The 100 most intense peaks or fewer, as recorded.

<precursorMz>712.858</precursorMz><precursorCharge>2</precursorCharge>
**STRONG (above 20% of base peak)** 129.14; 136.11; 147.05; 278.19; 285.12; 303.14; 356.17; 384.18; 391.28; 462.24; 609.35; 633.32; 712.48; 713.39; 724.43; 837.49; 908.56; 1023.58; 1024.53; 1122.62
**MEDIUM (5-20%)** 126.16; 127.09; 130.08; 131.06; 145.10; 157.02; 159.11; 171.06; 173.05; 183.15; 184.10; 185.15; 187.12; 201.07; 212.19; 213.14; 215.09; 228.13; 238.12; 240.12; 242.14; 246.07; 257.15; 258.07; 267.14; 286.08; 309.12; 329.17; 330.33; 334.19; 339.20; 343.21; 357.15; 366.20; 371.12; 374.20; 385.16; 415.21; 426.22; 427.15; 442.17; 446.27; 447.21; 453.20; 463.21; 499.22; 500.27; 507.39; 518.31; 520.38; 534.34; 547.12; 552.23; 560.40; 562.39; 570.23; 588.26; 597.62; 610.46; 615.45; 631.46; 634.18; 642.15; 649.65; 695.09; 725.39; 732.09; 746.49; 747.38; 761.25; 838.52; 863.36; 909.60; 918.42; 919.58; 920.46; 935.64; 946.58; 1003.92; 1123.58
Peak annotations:
ion	m/z
y1 +K	147.05
y2 +M	278.19
y3 +L	391.28
y4 +A	462.24
y5 +F	609.35
y6 +D	724.43
y7 +I	837.49
y8 +A	908.56
y9 +D	1023.58
y10 +V	1122.62
b2 +GS	145.10
b4 +GT	303.14
b7 +VDA	588.26
y1-18	129.14
b4-18	285.12
b5-18	384.18
b6-18	499.22
a7	560.40
a5 or y3-17	374.20
y4 13C	463.21
y5 13C	610.46
y6 13C	725.39
y7 13C	838.52
y8 13C	909.60
y9 13C	1024.53
y10 13C	1123.58
First choice: GSGTVDAIDFALMK [confident, 99%]
Modifications: none
Monoisotopic mass: 1423.7017 Da
Intensity explained: 43%
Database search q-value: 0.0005
Protein match: cellulase (Ccel_1648, B8I2K6)
Cleavage: one end was not made by the enzyme
Order taken from the database: G1-S2, G3-T4

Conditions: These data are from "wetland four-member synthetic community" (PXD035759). Conditions of this sample: organism: Ruminiclostridium cellulolyticum + Desulfovibrio vulgaris + Methanospirillum hungatei + Methanosaeta concilii; strain: H10 + Hildenborough + JF-1 + GP6; material: cells (quad-culture cell pellet); medium: modified VM medium with 10 g/L cellulose. The protein sample was treated with trypsin for digestion. Fragment spectra were generated by HCD and measured on LTQ Orbitrap Elite. Fragment tolerance: 0.5 m/z.